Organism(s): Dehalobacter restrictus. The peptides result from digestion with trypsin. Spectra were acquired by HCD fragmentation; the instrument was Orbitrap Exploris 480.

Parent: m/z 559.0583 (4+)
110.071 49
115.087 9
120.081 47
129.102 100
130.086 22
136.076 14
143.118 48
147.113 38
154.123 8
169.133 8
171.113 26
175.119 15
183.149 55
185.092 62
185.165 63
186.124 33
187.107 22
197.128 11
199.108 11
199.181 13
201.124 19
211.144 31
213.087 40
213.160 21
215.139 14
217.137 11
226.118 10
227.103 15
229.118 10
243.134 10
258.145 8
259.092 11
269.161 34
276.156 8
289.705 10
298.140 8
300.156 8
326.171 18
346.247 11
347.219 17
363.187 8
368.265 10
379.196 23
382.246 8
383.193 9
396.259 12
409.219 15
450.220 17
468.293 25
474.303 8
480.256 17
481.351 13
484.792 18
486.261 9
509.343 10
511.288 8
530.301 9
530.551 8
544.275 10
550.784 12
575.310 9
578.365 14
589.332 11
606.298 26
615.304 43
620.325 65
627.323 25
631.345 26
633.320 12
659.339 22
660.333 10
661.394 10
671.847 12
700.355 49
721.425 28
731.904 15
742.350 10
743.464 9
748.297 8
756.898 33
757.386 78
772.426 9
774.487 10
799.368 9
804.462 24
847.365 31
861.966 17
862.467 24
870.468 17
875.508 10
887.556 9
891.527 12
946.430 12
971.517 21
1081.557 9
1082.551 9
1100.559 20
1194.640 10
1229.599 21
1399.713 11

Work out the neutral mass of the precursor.
2232.204 Da, which is the difference m/z − 1.00728 multiplied by 4.

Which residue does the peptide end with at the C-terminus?
Residue: lysine (K).

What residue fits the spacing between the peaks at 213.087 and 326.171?
The match is leucine or isoleucine (L/I): gap 113.084, residue mass 113.084.

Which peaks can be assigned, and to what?
  147.113 y1 +K
  276.156 y2 +E
  363.187 y3 +S
  450.220 y4 +S
  620.325 y6 +GL
  757.386 y7 +H
  379.196 y7(2+)
  870.468 y8 +I
  971.517 y9 +T
  486.261 y9(2+)
  1100.559 y10 +E
  550.784 y10(2+)
  1229.599 y11 +E
  615.304 y11(2+)
  671.847 y12(2+) +I
  1399.713 y13 +G
  700.355 y13(2+)
  756.898 y14(2+) +L
  861.966 y16(2+) +PI
  530.301 y20(4+)
  213.087 b2 +DP
  326.171 b3 +L
  383.193 b4 +G
  511.288 b5 +K
  721.425 b7 +PI
  891.527 b9 +LG
  129.102 y1-18
  130.086 y1-17
  258.145 y2-18
  1082.551 y10-18
  606.298 y11-18(2+)
  185.092 a2
  300.156 int. GIE
  396.259 int. PLGK
  409.219 int. TIHG
  110.071 immonium H
  530.551 y20(4+)+i
  862.467 y16(2+)+i

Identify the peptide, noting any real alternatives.
1) DPLGKPILGIEETIHGLSSEK - 99%